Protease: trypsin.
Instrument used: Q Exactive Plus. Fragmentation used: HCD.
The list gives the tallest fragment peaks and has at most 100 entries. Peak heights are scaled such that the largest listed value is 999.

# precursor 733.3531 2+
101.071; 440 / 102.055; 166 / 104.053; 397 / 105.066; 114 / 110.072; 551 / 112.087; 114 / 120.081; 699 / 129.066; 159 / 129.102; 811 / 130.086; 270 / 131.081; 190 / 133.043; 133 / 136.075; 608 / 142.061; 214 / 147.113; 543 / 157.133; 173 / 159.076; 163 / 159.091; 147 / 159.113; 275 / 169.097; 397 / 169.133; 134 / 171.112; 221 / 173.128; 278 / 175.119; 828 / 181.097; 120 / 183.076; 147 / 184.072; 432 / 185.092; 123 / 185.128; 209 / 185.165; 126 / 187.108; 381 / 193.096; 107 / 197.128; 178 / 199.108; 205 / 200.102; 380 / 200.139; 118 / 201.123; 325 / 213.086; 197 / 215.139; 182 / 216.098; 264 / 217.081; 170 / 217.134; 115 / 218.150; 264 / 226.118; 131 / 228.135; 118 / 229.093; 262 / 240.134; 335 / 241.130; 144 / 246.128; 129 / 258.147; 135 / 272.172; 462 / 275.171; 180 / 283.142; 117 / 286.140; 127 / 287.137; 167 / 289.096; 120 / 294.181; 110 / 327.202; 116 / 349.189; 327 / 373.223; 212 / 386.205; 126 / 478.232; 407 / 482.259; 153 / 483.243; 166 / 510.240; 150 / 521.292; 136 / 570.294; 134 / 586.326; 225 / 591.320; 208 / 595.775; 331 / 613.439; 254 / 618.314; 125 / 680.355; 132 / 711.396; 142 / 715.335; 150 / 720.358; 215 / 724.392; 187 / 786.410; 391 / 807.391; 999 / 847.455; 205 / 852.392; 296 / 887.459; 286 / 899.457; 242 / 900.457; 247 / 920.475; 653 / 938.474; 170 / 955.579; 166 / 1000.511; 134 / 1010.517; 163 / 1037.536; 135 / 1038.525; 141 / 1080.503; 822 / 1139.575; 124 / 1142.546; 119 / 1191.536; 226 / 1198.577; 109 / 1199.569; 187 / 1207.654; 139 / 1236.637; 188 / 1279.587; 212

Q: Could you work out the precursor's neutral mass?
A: Using (m/z − 1.00728) × 2, the mass is 1464.692 Da.

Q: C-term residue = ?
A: Residue: lysine (K).

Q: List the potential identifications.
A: VSAQC(cam)LSEIEMAK - firm, 99%

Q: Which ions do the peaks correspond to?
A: y7 = 807.391 | y9 = 1080.503 | y1-18 = 129.102 | y8 = 920.475 | y1 = 147.113 | Q immonium = 101.071 | y4 = 478.232 | M immonium = 104.053 | b2-18 = 169.097 | b2 = 187.108 | b3-18 = 240.134 | y10-18(2+) = 595.775 | y3 = 349.189 | y2-17 = 201.123 | a2 = 159.113 | y1-17 = 130.086 | y2 = 218.150 | y10-17 = 1191.536 | y6 = 720.358 | y5 = 591.320 | internal-SAQ = 287.137 | E immonium = 102.055 | b3 = 258.147 | C(cam) immonium = 133.043 | b4 = 386.205 | y2-18 = 200.139

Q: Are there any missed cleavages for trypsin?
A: Count: 0.

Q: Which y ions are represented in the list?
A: y1, y2, y3, y4, y5, y6, y7, y8 and y9.

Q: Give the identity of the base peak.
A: m/z 807.391 is identified as y7, representing the last 7 residues (SEIEMAK), charge 1+.